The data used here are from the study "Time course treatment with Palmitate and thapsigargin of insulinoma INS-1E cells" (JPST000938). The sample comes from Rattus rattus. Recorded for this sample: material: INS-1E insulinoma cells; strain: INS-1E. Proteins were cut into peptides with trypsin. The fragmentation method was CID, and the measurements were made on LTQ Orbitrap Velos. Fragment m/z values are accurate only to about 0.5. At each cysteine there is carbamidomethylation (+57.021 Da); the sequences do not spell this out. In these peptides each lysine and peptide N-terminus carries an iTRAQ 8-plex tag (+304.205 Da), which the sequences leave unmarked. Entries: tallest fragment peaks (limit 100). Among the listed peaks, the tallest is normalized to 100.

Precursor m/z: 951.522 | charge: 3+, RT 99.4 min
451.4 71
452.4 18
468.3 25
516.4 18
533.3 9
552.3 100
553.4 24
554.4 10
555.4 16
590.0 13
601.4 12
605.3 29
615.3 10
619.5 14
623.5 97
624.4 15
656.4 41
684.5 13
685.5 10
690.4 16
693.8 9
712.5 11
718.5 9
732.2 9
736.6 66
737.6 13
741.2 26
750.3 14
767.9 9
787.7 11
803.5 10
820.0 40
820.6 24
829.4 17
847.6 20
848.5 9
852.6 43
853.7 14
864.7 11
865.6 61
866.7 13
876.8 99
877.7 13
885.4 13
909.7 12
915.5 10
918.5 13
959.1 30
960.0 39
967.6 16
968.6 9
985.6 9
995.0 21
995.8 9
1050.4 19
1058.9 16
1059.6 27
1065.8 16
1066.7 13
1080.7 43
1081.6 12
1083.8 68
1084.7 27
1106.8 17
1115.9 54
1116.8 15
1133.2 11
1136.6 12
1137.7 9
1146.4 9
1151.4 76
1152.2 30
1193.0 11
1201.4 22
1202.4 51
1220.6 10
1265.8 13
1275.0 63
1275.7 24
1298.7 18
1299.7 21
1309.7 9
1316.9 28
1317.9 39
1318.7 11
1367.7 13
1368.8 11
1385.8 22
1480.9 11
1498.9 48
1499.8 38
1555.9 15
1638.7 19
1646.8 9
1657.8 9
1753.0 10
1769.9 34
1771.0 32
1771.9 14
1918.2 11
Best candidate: YSTPVDIW[+31.9898]SIGTIFAELATK
Est. probability: 90%
Molecular formula: C118[13C]14H206N28[15N]2O39
Theoretical neutral mass: 2851.5469 Da
Share of listed intensity explained: 59%
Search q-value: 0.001
From protein: Cyclin-dependent kinase 1 (Cdk1, P39951)
Precursor neutral mass: 2851.544 Da
Identified fragments: 451.4 -> y1; 452.4 -> y1 M+1; 468.3 -> b1; 552.3 -> y2; 553.4 -> y2 M+1; 555.4 -> b2; 623.5 -> y3; 624.4 -> y3 M+1; 656.4 -> b3; 718.5 -> y4-H2O; 736.6 -> y4; 737.6 -> y4 M+1; 741.2 -> b10-H2O^2; 750.3 -> b10^2; 820.0 -> b12-H2O^2; 847.6 -> y5-H2O; 848.5 -> y5-H2O M+1; 852.6 -> b5; 853.7 -> b5 M+1; 865.6 -> y5; 866.7 -> y5 M+1; 876.8 -> b13-H2O^2; 959.1 -> b14^2; 967.6 -> b6; 968.6 -> b6 M+1; 985.6 -> b15-H2O^2; 1080.7 -> b7; 1081.6 -> b7 M+1; 1083.8 -> y7; 1084.7 -> y7 M+1; 1106.8 -> b17-H2O^2; 1115.9 -> b17^2; 1151.4 -> b18^2; 1298.7 -> b8; 1385.8 -> b9; 1498.9 -> b10; 1499.8 -> b10 M+1; 1555.9 -> b11; 1769.9 -> b13; 1771.0 -> b13 M+1